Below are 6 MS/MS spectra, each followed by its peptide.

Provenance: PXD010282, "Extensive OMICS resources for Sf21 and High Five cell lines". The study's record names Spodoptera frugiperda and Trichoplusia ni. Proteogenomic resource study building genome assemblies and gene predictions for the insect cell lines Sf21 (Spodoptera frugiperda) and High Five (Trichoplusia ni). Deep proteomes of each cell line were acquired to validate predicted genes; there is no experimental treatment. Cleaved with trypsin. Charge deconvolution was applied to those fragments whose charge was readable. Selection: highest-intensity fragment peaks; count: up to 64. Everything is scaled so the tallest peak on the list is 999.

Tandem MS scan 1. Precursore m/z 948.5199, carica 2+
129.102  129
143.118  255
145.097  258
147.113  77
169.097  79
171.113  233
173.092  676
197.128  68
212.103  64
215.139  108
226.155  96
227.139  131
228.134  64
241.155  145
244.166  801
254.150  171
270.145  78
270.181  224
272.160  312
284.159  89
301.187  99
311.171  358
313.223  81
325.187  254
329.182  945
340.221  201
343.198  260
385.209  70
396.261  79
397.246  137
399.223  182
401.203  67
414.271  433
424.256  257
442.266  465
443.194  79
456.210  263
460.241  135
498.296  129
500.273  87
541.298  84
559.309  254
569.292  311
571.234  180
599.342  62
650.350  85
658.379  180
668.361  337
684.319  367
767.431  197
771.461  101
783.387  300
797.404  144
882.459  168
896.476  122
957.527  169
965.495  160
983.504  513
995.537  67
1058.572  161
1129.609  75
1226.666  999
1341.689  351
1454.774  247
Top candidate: TAVGIIDPATGEIVVTDPK
Confidence: 99%
Chemical formula: C84H142N20O29 | Bonds covered: 15 of 18 | Measured neutral mass: 1895.025 Da
Assignments:
129.102  129 "y1-H2O+"
143.118  255 "internal AV-CO"
145.097  258 "a2+"
147.113  77 "y1+"
169.097  79 "internal PA"
171.113  233 "internal AV"
173.092  676 "b2+"
197.128  68 "unassigned"
212.103  64 "unassigned"
215.139  108 "unassigned"
226.155  96 "y2-H2O+"
227.139  131 "y2-NH3+"
228.134  64 "internal AVG"
241.155  145 "unassigned"
244.166  801 "y2+"
254.150  171 "b3-H2O+"
270.145  78 "internal PAT"
270.181  224 "internal VGI"
272.160  312 "b3+"
284.159  89 "unassigned"
301.187  99 "a4+"
311.171  358 "b4-H2O+"
313.223  81 "unassigned"
325.187  254 "unassigned"
329.182  945 "b4+"
340.221  201 "unassigned"
343.198  260 "unassigned"
385.209  70 "unassigned"
396.261  79 "unassigned"
397.246  137 "unassigned"
399.223  182 "internal GIID"
401.203  67 "internal TGEI"
414.271  433 "a5+"
424.256  257 "b5-H2O+"
442.266  465 "b5+"
443.194  79 "unassigned"
456.210  263 "internal PATGE"
460.241  135 "y4+"
498.296  129 "unassigned"
500.273  87 "unassigned"
541.298  84 "y5-H2O+"
559.309  254 "y5+"
569.292  311 "internal PATGEI"
571.234  180 "unassigned"
599.342  62 "unassigned"
650.350  85 "unassigned"
658.379  180 "y6+"
668.361  337 "unassigned"
684.319  367 "unassigned"
767.431  197 "b8+"
771.461  101 "y7+"
783.387  300 "unassigned"
797.404  144 "unassigned"
882.459  168 "unassigned"
896.476  122 "unassigned"
957.527  169 "y9+"
965.495  160 "unassigned"
983.504  513 "unassigned"
995.537  67 "unassigned"
1058.572  161 "y10+"
1129.609  75 "y11+"
1226.666  999 "y12+"
1341.689  351 "y13+"
1454.774  247 "y14+"

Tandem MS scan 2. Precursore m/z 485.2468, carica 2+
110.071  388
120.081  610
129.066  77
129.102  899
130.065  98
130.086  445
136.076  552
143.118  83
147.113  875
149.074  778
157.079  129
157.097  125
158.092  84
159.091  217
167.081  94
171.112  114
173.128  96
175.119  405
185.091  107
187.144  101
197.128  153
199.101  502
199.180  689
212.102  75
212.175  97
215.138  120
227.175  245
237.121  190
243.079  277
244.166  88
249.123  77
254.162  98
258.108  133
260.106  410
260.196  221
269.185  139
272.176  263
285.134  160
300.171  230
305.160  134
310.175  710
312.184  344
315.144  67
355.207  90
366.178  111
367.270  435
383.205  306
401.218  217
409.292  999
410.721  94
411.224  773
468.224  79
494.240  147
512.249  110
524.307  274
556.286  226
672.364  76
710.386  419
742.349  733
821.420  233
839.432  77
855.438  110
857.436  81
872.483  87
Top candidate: MQWLTYK
Confidence: 99%
Chemical formula: C46H68N10O11S | Bonds covered: 5 of 6 | Measured neutral mass: 968.479 Da
Assignments:
110.071  388 "unassigned"
120.081  610 "unassigned"
129.066  77 "unassigned"
129.102  899 "y1-H2O+"
130.065  98 "unassigned"
130.086  445 "y1-NH3+"
136.076  552 "Y immonium"
143.118  83 "unassigned"
147.113  875 "y1+"
149.074  778 "unassigned"
157.079  129 "unassigned"
157.097  125 "unassigned"
158.092  84 "unassigned"
159.091  217 "W immonium"
167.081  94 "unassigned"
171.112  114 "unassigned"
173.128  96 "unassigned"
175.119  405 "unassigned"
185.091  107 "unassigned"
187.144  101 "unassigned"
197.128  153 "unassigned"
199.101  502 "unassigned"
199.180  689 "unassigned"
212.102  75 "unassigned"
212.175  97 "unassigned"
215.138  120 "unassigned"
227.175  245 "unassigned"
237.121  190 "unassigned"
243.079  277 "b2-NH3+"
244.166  88 "unassigned"
249.123  77 "unassigned"
254.162  98 "unassigned"
258.108  133 "unassigned"
260.106  410 "b2+"
260.196  221 "unassigned"
269.185  139 "unassigned"
272.176  263 "unassigned"
285.134  160 "unassigned"
300.171  230 "unassigned"
305.160  134 "unassigned"
310.175  710 "y2+"
312.184  344 "unassigned"
315.144  67 "unassigned"
355.207  90 "unassigned"
366.178  111 "unassigned"
367.270  435 "unassigned"
383.205  306 "internal WLT-H2O"
401.218  217 "internal WLT"
409.292  999 "unassigned"
410.721  94 "y6-H2O++"
411.224  773 "y3+"
468.224  79 "unassigned"
494.240  147 "unassigned"
512.249  110 "unassigned"
524.307  274 "y4+"
556.286  226 "unassigned"
672.364  76 "unassigned"
710.386  419 "y5+"
742.349  733 "unassigned"
821.420  233 "y6-NH3+"
839.432  77 "unassigned"
855.438  110 "unassigned"
857.436  81 "unassigned"
872.483  87 "unassigned"

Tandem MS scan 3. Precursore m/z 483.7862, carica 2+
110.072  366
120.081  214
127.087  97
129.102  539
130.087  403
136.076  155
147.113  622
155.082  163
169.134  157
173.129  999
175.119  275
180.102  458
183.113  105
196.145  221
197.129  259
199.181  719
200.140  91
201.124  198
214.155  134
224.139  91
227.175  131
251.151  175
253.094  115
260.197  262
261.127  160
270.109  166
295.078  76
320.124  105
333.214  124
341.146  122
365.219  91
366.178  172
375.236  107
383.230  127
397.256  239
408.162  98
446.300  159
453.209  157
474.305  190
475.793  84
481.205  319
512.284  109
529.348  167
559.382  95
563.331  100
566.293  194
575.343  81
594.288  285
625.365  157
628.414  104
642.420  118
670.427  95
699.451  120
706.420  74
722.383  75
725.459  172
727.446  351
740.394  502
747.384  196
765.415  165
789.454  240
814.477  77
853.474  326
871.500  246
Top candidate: ILDIDHLK
Confidence: 99%
Chemical formula: C44H75N11O13 | Bonds covered: 7 of 7 | Source protein: Aspartate--tRNA ligase, mitochondrial (LOC118261871, A0A9R0EDS7) | Measured neutral mass: 965.558 Da
Assignments:
110.072  366 "H immonium"
120.081  214 "unassigned"
127.087  97 "unassigned"
129.102  539 "y1-H2O+"
130.087  403 "y1-NH3+"
136.076  155 "unassigned"
147.113  622 "y1+"
155.082  163 "unassigned"
169.134  157 "unassigned"
173.129  999 "unassigned"
175.119  275 "unassigned"
180.102  458 "unassigned"
183.113  105 "unassigned"
196.145  221 "unassigned"
197.129  259 "unassigned"
199.181  719 "a2+"
200.140  91 "unassigned"
201.124  198 "unassigned"
214.155  134 "unassigned"
224.139  91 "unassigned"
227.175  131 "b2+"
251.151  175 "unassigned"
253.094  115 "unassigned"
260.197  262 "y2+"
261.127  160 "unassigned"
270.109  166 "unassigned"
295.078  76 "unassigned"
320.124  105 "unassigned"
333.214  124 "unassigned"
341.146  122 "unassigned"
365.219  91 "unassigned"
366.178  172 "internal IDH"
375.236  107 "unassigned"
383.230  127 "unassigned"
397.256  239 "y3+"
408.162  98 "unassigned"
446.300  159 "unassigned"
453.209  157 "unassigned"
474.305  190 "unassigned"
475.793  84 "unassigned"
481.205  319 "internal DIDH"
512.284  109 "y4+"
529.348  167 "unassigned"
559.382  95 "unassigned"
563.331  100 "unassigned"
566.293  194 "unassigned"
575.343  81 "unassigned"
594.288  285 "unassigned"
625.365  157 "y5+"
628.414  104 "unassigned"
642.420  118 "unassigned"
670.427  95 "unassigned"
699.451  120 "unassigned"
706.420  74 "unassigned"
722.383  75 "y6-H2O+"
725.459  172 "unassigned"
727.446  351 "unassigned"
740.394  502 "y6+"
747.384  196 "unassigned"
765.415  165 "unassigned"
789.454  240 "unassigned"
814.477  77 "unassigned"
853.474  326 "y7+"
871.500  246 "unassigned"

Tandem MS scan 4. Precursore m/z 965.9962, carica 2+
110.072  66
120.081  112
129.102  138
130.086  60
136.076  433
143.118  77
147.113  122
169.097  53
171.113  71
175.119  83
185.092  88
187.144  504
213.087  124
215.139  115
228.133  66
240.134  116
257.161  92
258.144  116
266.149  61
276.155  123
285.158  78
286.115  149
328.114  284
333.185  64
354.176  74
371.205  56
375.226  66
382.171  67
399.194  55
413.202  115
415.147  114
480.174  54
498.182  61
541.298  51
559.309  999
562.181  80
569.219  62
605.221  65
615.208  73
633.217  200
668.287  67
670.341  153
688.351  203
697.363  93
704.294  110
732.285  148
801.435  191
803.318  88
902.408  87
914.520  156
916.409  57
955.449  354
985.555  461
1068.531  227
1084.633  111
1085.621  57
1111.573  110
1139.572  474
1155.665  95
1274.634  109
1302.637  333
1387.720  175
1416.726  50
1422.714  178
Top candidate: TIPDDSM[+15.9949]AVALLEPSVEK
Confidence: 90%
Chemical formula: C83H139N19O31S | Bonds covered: 11 of 17 | Measured neutral mass: 1929.978 Da
Assignments:
110.072  66 "unassigned"
120.081  112 "unassigned"
129.102  138 "y1-H2O+"
130.086  60 "y1-NH3+"
136.076  433 "unassigned"
143.118  77 "unassigned"
147.113  122 "y1+"
169.097  53 "unassigned"
171.113  71 "unassigned"
175.119  83 "unassigned"
185.092  88 "unassigned"
187.144  504 "a2+"
213.087  124 "unassigned"
215.139  115 "b2+"
228.133  66 "unassigned"
240.134  116 "unassigned"
257.161  92 "unassigned"
258.144  116 "y2-H2O+"
266.149  61 "unassigned"
276.155  123 "y2+"
285.158  78 "unassigned"
286.115  149 "unassigned"
328.114  284 "internal PDD"
333.185  64 "unassigned"
354.176  74 "unassigned"
371.205  56 "unassigned"
375.226  66 "y3+"
382.171  67 "unassigned"
399.194  55 "unassigned"
413.202  115 "internal EPSV"
415.147  114 "internal PDDS"
480.174  54 "unassigned"
498.182  61 "unassigned"
541.298  51 "y5-H2O+"
559.309  999 "y5+"
562.181  80 "internal PDDSM[+15.9949]"
569.219  62 "unassigned"
605.221  65 "unassigned"
615.208  73 "unassigned"
633.217  200 "internal PDDSM[+15.9949]A"
668.287  67 "unassigned"
670.341  153 "y6-H2O+"
688.351  203 "y6+"
697.363  93 "unassigned"
704.294  110 "unassigned"
732.285  148 "unassigned"
801.435  191 "y7+"
803.318  88 "unassigned"
902.408  87 "unassigned"
914.520  156 "y8+"
916.409  57 "unassigned"
955.449  354 "unassigned"
985.555  461 "y9+"
1068.531  227 "unassigned"
1084.633  111 "y10+"
1085.621  57 "unassigned"
1111.573  110 "unassigned"
1139.572  474 "unassigned"
1155.665  95 "y11+"
1274.634  109 "unassigned"
1302.637  333 "unassigned"
1387.720  175 "unassigned"
1416.726  50 "unassigned"
1422.714  178 "unassigned"

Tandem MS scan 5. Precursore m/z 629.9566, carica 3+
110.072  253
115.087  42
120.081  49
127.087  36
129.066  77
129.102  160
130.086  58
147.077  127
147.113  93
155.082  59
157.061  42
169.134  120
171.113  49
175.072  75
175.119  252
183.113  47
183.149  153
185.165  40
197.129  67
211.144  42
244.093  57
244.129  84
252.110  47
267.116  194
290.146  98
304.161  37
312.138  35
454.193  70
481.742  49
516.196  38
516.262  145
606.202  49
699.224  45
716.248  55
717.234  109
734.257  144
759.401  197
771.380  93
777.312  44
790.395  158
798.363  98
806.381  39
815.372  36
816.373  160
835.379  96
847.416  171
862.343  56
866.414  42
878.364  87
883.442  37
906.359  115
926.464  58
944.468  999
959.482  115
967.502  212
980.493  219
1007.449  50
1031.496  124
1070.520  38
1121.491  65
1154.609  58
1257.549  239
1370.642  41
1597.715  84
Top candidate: SSDNSDQPLPGPSDESKK
Confidence: 90%
Chemical formula: C76H122N22O34 | Bonds covered: 7 of 17 | Source protein: Uncharacterized protein LOC118273110 isoform X1 (LOC118273110, A0A9R0DA10) | Measured neutral mass: 1886.848 Da
Assignments:
110.072  253 "unassigned"
115.087  42 "unassigned"
120.081  49 "unassigned"
127.087  36 "unassigned"
129.066  77 "unassigned"
129.102  160 "y1-H2O+"
130.086  58 "y1-NH3+"
147.077  127 "a2+"
147.113  93 "y1+"
155.082  59 "unassigned"
157.061  42 "b2-H2O+"
169.134  120 "unassigned"
171.113  49 "unassigned"
175.072  75 "b2+"
175.119  252 "unassigned"
183.113  47 "unassigned"
183.149  153 "unassigned"
185.165  40 "unassigned"
197.129  67 "unassigned"
211.144  42 "unassigned"
244.093  57 "unassigned"
244.129  84 "unassigned"
252.110  47 "unassigned"
267.116  194 "unassigned"
290.146  98 "unassigned"
304.161  37 "unassigned"
312.138  35 "unassigned"
454.193  70 "internal PGPSD"
481.742  49 "unassigned"
516.196  38 "internal PSDES"
516.262  145 "unassigned"
606.202  49 "b6+"
699.224  45 "unassigned"
716.248  55 "b7-H2O+"
717.234  109 "b7-NH3+"
734.257  144 "b7+"
759.401  197 "unassigned"
771.380  93 "unassigned"
777.312  44 "unassigned"
790.395  158 "y7+"
798.363  98 "unassigned"
806.381  39 "unassigned"
815.372  36 "unassigned"
816.373  160 "unassigned"
835.379  96 "unassigned"
847.416  171 "y8+"
862.343  56 "unassigned"
866.414  42 "unassigned"
878.364  87 "unassigned"
883.442  37 "unassigned"
906.359  115 "unassigned"
926.464  58 "y9-H2O+"
944.468  999 "y9+"
959.482  115 "unassigned"
967.502  212 "unassigned"
980.493  219 "unassigned"
1007.449  50 "unassigned"
1031.496  124 "unassigned"
1070.520  38 "unassigned"
1121.491  65 "unassigned"
1154.609  58 "y11+"
1257.549  239 "unassigned"
1370.642  41 "unassigned"
1597.715  84 "unassigned"

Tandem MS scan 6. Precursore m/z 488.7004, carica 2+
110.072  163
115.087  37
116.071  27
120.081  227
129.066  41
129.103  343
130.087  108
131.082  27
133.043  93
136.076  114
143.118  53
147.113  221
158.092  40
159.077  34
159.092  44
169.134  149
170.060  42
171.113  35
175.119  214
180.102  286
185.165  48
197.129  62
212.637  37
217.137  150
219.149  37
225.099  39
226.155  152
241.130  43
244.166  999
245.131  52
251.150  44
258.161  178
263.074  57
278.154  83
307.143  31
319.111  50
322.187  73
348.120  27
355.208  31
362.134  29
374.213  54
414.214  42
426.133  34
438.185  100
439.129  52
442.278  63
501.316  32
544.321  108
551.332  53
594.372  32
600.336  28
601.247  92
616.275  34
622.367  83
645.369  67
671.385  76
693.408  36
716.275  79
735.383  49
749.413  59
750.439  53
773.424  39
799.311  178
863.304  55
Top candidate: IM[+15.9949]DYC[+57.0215]MK
Confidence: 90%
Chemical formula: C40H65N9O13S3 | Bonds covered: 6 of 6 | Measured neutral mass: 975.386 Da
Assignments:
110.072  163 "unassigned"
115.087  37 "unassigned"
116.071  27 "unassigned"
120.081  227 "unassigned"
129.066  41 "unassigned"
129.103  343 "y1-H2O+"
130.087  108 "y1-NH3+"
131.082  27 "unassigned"
133.043  93 "C(cam) immonium"
136.076  114 "Y immonium"
143.118  53 "unassigned"
147.113  221 "y1+"
158.092  40 "unassigned"
159.077  34 "unassigned"
159.092  44 "unassigned"
169.134  149 "unassigned"
170.060  42 "unassigned"
171.113  35 "unassigned"
175.119  214 "unassigned"
180.102  286 "unassigned"
185.165  48 "unassigned"
197.129  62 "b2-CH4SO+"
212.637  37 "unassigned"
217.137  150 "unassigned"
219.149  37 "unassigned"
225.099  39 "unassigned"
226.155  152 "unassigned"
241.130  43 "unassigned"
244.166  999 "unassigned"
245.131  52 "unassigned"
251.150  44 "unassigned"
258.161  178 "unassigned"
263.074  57 "unassigned"
278.154  83 "y2+"
307.143  31 "unassigned"
319.111  50 "unassigned"
322.187  73 "unassigned"
348.120  27 "unassigned"
355.208  31 "unassigned"
362.134  29 "unassigned"
374.213  54 "unassigned"
414.214  42 "unassigned"
426.133  34 "unassigned"
438.185  100 "y3+"
439.129  52 "unassigned"
442.278  63 "unassigned"
501.316  32 "unassigned"
544.321  108 "unassigned"
551.332  53 "unassigned"
594.372  32 "unassigned"
600.336  28 "unassigned"
601.247  92 "y4+"
616.275  34 "unassigned"
622.367  83 "unassigned"
645.369  67 "unassigned"
671.385  76 "unassigned"
693.408  36 "unassigned"
716.275  79 "y5+"
735.383  49 "unassigned"
749.413  59 "unassigned"
750.439  53 "unassigned"
773.424  39 "unassigned"
799.311  178 "y6-CH4SO+"
863.304  55 "y6+"